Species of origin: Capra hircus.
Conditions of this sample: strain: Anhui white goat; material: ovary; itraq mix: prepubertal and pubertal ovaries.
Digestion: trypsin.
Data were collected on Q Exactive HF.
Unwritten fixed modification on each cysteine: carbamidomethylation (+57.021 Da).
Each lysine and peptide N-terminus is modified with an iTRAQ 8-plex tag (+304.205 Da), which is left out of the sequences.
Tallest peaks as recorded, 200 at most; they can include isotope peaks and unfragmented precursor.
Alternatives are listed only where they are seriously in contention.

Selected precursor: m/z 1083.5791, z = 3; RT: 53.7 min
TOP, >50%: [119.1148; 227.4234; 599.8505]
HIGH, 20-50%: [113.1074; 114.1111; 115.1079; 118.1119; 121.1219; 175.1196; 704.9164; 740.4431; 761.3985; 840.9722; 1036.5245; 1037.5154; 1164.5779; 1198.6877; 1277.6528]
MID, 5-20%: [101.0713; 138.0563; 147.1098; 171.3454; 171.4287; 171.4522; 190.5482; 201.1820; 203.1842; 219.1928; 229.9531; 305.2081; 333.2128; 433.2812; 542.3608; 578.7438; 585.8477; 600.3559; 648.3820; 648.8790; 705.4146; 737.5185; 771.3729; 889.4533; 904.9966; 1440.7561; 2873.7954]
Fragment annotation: y1 +R = 175.12, y7 = 761.40, y8 +Q = 889.45, y9 +F = 1036.52, y10 +Q = 1164.58, y11 +L = 1277.65, y12 +Y = 1440.76, b1 +K = 737.52, b2++ +Q = 433.28, b5 +FGE = 1198.69, b5++ = 599.85, b6++ +P = 648.38, b7++ +L = 704.92, b8++ +A = 740.44, b10++ +NS = 840.97, b11++ +Q = 905.00, Imm-Q = 101.07, reporter ion = 113.11, reporter ion = 114.11, reporter ion = 115.11, reporter ion = 118.11, reporter ion = 119.11, reporter ion = 121.12, b5++ isotope = 600.36, b6++ isotope = 648.88, b7++ isotope = 705.41
Peptide: KQFGEPLANSQYLQFQLAEMAAR (very high, 99%)
Mass error: -3.6 ppm
Intensity explained: 68%
Bond coverage: 14 of 22
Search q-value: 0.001
Residues whose order the peaks leave open: F3-E5, N9-S10, L17-A22